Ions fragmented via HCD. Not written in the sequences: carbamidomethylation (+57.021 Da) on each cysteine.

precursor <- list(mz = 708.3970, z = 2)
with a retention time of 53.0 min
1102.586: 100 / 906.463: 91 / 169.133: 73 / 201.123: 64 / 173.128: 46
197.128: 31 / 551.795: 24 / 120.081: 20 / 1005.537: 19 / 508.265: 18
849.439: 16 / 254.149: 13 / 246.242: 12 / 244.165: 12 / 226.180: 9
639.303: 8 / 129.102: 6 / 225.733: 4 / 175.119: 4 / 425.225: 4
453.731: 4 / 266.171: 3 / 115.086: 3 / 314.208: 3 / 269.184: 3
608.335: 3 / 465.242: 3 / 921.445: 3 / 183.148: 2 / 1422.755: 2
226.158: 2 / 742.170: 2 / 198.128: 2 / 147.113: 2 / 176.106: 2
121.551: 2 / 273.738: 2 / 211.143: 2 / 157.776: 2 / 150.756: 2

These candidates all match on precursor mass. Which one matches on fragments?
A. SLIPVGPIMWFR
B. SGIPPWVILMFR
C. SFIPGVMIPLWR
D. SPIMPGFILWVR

The answer is A, SLIPVGPIMWFR. b and y ions matched: 13 for A, 1 for B, 1 for C and 1 for D.

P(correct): 99%
Annotation:
120.081,immonium F
169.133,internal PV-CO
173.128,a2
175.119,y1
183.148,internal IP-CO
197.128,internal PV
201.123,b2
211.143,internal IP
254.149,internal PVG
314.208,b3
425.225,y6 2+
453.731,y7 2+
508.265,y3
551.795,y9 2+
608.335,y10 2+
639.303,y4
849.439,y6
906.463,y7
1005.537,y8
1102.586,y9